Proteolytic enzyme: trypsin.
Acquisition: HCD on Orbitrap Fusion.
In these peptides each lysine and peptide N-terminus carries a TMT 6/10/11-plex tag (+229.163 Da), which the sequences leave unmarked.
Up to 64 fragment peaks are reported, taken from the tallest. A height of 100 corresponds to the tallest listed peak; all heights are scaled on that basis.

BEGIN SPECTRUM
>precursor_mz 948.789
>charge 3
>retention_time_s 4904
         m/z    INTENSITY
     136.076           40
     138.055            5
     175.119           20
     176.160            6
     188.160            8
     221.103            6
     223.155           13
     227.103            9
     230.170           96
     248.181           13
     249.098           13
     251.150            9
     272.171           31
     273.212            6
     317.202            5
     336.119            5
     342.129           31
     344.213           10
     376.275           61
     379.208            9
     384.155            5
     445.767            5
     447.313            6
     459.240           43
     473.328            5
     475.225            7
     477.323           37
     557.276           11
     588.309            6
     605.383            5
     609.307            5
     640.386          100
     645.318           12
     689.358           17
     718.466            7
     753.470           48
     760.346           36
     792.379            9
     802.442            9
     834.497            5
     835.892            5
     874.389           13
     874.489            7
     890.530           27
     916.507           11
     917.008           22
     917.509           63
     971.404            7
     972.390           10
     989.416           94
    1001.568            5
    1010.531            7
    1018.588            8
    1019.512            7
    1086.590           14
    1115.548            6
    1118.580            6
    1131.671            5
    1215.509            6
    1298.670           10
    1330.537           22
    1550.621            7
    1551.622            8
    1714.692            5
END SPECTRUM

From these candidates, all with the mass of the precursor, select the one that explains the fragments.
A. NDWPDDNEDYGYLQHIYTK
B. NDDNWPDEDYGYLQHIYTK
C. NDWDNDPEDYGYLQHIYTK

Answer: C, NDWDNDPEDYGYLQHIYTK. Count of matched b and y ions: 14 for A, 14 for B and 17 for C.

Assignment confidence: 0.99
Annotated peaks: y1 (376.275), y2 (477.323), y3 (640.386), y4 (753.470), y5 (890.530), y5++ (445.767), y6 (1018.588), y7 (1131.671), b1 (344.213), b2 (459.240), b3 (645.318), b4 (760.346), b5 (874.389), b6 (989.416), b8 (1215.509), b9 (1330.537), b11 (1550.621), y6-NH3 (1001.568), b6-H2O (971.404), b6-NH3 (972.390), int HI-CO (223.155), int PE (227.103), int HI (251.150), int DYG (336.119), int DPE (342.129), int LQH (379.208), int YGY (384.155), Imm-Y (136.076), intact tag (230.170), b11 isotope (1551.622)